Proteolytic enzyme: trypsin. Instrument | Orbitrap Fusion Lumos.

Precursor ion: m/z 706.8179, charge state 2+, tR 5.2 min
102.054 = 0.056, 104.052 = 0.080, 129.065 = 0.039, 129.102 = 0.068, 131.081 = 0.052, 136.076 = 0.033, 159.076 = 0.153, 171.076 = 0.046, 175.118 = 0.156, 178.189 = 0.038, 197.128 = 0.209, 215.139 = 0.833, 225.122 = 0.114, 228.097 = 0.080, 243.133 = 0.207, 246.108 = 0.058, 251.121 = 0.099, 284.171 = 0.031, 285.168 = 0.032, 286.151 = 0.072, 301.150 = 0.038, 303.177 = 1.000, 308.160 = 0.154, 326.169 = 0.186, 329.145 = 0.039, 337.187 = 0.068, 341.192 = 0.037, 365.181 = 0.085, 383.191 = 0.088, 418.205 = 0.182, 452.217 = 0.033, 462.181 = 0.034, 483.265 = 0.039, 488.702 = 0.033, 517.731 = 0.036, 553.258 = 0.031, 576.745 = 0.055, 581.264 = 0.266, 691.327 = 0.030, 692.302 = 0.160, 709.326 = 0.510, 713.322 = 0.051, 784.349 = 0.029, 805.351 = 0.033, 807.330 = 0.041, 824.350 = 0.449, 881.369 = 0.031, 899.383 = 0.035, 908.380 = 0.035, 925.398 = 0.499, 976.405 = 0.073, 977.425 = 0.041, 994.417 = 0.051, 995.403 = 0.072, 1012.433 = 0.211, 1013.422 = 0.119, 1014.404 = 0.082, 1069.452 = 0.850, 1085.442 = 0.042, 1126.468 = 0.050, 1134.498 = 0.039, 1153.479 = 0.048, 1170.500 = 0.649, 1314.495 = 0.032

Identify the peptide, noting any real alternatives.
ELTGSTDQYDQR
Est. probability: 0.99
Not ruled out: none

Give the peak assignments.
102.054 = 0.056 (a1), 104.052 = 0.080 (unassigned), 129.065 = 0.039 (unassigned), 129.102 = 0.068 (unassigned), 131.081 = 0.052 (int. TG-CO), 136.076 = 0.033 (imm Y), 159.076 = 0.153 (int. TG), 171.076 = 0.046 (unassigned), 175.118 = 0.156 (y1), 178.189 = 0.038 (unassigned), 197.128 = 0.209 (unassigned), 215.139 = 0.833 (a2), 225.122 = 0.114 (b2-H2O), 228.097 = 0.080 (int. TGS-H2O), 243.133 = 0.207 (b2), 246.108 = 0.058 (int. TGS), 251.121 = 0.099 (unassigned), 284.171 = 0.031 (unassigned), 285.168 = 0.032 (y2-H2O), 286.151 = 0.072 (y2-NH3), 301.150 = 0.038 (unassigned), 303.177 = 1.000 (y2), 308.160 = 0.154 (unassigned), 326.169 = 0.186 (b3-H2O), 329.145 = 0.039 (unassigned), 337.187 = 0.068 (unassigned), 341.192 = 0.037 (unassigned), 365.181 = 0.085 (unassigned), 383.191 = 0.088 (b4-H2O), 418.205 = 0.182 (y3), 452.217 = 0.033 (unassigned), 462.181 = 0.034 (unassigned), 483.265 = 0.039 (unassigned), 488.702 = 0.033 (unassigned), 517.731 = 0.036 (unassigned), 553.258 = 0.031 (unassigned), 576.745 = 0.055 (y10-H2O++), 581.264 = 0.266 (y4), 691.327 = 0.030 (unassigned), 692.302 = 0.160 (y5-NH3), 709.326 = 0.510 (y5), 713.322 = 0.051 (unassigned), 784.349 = 0.029 (unassigned), 805.351 = 0.033 (unassigned), 807.330 = 0.041 (y6-NH3), 824.350 = 0.449 (y6), 881.369 = 0.031 (unassigned), 899.383 = 0.035 (unassigned), 908.380 = 0.035 (y7-NH3), 925.398 = 0.499 (y7), 976.405 = 0.073 (unassigned), 977.425 = 0.041 (b9-H2O), 994.417 = 0.051 (y8-H2O), 995.403 = 0.072 (y8-NH3), 1012.433 = 0.211 (y8), 1013.422 = 0.119 (unassigned), 1014.404 = 0.082 (unassigned), 1069.452 = 0.850 (y9), 1085.442 = 0.042 (unassigned), 1126.468 = 0.050 (unassigned), 1134.498 = 0.039 (unassigned), 1153.479 = 0.048 (y10-NH3), 1170.500 = 0.649 (y10), 1314.495 = 0.032 (unassigned)